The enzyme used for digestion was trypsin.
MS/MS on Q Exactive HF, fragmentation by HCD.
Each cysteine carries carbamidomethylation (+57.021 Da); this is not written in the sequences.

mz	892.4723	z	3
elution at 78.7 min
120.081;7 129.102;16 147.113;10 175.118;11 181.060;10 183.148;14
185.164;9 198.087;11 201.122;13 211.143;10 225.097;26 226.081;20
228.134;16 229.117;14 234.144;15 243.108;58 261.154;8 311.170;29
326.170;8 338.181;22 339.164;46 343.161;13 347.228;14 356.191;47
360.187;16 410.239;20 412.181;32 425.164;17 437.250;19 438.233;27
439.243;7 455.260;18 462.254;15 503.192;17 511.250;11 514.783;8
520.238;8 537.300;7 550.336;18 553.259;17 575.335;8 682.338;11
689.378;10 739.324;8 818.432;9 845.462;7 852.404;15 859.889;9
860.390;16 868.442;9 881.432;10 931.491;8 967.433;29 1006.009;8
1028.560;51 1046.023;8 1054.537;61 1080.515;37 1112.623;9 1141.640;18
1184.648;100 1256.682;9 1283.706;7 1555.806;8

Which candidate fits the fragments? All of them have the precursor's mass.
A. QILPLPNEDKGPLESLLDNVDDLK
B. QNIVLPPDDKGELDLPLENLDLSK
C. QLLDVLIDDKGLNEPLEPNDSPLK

QNIVLPPDDKGELDLPLENLDLSK, candidate B. Ion matches (b and y): 2 for A, 15 for B and 1 for C.

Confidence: very strong, 99%
Interpreted peaks:
y1: 147.113
y2: 234.144
y3: 347.228
y4: 462.254
y5: 575.335
y6: 689.378
y9: 1028.560
y9 2+: 514.783
y10: 1141.640
y14: 1555.806
y18 2+: 1006.009
y19 2+: 1054.537
b2: 243.108
b3: 356.191
b4: 455.260
y1-H2O: 129.102
y19-NH3 2+: 1046.023
b2-H2O: 225.097
b2-NH3: 226.081
b3-H2O: 338.181
b3-NH3: 339.164
b4-H2O: 437.250
b4-NH3: 438.233
b5-H2O: 550.336
int(LP-CO): 183.148
int(LS): 201.122
int(LP): 211.143
int(NI): 228.134
int(LD): 229.117
int(DLP): 326.170
int(NLD): 343.161
int(PPDD): 425.164
int(PPDDK): 553.259
int(PLENLD): 682.338